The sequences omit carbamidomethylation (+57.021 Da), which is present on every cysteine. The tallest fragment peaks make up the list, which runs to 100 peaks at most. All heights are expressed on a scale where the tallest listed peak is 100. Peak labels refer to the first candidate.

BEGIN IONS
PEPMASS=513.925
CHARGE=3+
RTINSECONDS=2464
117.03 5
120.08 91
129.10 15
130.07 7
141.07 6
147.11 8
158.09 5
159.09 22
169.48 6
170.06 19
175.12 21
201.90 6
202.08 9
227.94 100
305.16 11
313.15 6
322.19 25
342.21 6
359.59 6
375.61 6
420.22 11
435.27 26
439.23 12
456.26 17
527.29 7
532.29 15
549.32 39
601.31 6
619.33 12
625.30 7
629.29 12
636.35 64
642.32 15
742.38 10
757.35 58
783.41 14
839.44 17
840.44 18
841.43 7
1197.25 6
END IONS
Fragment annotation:
175.12	y1+ +R
322.19	y2+ +F
435.27	y3+ +L
549.32	y4+ +N
636.35	y5+ +S
783.41	y6+ +F
342.21	b3+ +KVN
456.26	b4+ +N
527.29	b5+ +A
642.32	b6+ +D
757.35	b7+ +D
158.09	y1-NH3+
305.16	y2-NH3+
532.29	y4-NH3+
619.33	y5-NH3+
439.23	b4-NH3+
625.30	b6-NH3+
313.15	b6-NH3++
202.08	SN internal
120.08	immonium F
Peptide: KVNNADDFSNLFR (0.99)
Mods: none
Formula: C67H102N20O22
Calculated mass: 1538.7478 Da
Cleavages seen: 10 of 12
Species: Heterocephalus glaber
Measured neutral mass: 1538.753 Da

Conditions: Organisms in this study: Mus musculus and Heterocephalus glaber. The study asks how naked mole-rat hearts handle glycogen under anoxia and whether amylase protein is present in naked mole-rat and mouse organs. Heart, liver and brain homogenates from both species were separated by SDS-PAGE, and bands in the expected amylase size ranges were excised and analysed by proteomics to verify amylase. Tissue homogenized in RIPA, SDS-PAGE, gel bands (22-65 kDa) excised, reduced, alkylated, trypsin digested, StageTip cleanup; nanoLC C18 on Orbitrap Exploris 480 with FAIMS (-40/-60 V), DDA top 12. The sample: extract: in-gel tryptic digest. Digestion of the proteins employed trypsin. Acquired on Orbitrap Exploris 480 with HCD.